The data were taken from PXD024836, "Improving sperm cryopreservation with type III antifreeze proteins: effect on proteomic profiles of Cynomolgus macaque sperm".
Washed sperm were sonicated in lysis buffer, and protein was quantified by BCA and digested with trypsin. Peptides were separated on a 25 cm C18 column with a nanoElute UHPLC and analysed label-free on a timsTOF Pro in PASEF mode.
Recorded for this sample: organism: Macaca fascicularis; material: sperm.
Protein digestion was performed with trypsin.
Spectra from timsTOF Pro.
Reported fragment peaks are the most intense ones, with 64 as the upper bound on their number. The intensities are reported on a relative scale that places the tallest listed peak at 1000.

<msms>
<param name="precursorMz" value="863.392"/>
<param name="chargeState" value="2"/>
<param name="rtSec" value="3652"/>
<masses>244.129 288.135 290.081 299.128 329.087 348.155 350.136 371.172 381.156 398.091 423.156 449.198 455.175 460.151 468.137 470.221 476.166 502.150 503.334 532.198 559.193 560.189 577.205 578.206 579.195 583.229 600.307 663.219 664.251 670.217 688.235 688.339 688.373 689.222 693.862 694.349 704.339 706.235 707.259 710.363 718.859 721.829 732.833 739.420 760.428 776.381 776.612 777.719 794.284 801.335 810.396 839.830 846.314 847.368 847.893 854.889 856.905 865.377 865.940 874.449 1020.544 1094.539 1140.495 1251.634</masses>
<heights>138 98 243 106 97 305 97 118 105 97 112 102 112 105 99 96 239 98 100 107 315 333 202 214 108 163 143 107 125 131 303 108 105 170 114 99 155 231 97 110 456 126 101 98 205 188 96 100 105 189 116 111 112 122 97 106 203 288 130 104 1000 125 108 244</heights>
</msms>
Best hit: C(+57.02)Q(+0.98)WTEPYC(+57.02)VIAAVK
Estimated confidence: moderate, 65%
Neutral mass: 1724.769 Da
Ion assignments: 290.081 is b2, 476.166 is b3, 559.193 is b4-H2O, 560.189 is b4-NH3, 577.205 is b4, 688.235 is b5-H2O, 689.222 is b5-NH3, 704.339 is internal-PYC(+57.02)VIA, 706.235 is b5, 710.363 is y12-NH3^2, 718.859 is y12^2, 760.428 is y7, 854.889 is precursor-NH3^2, 1020.544 is y9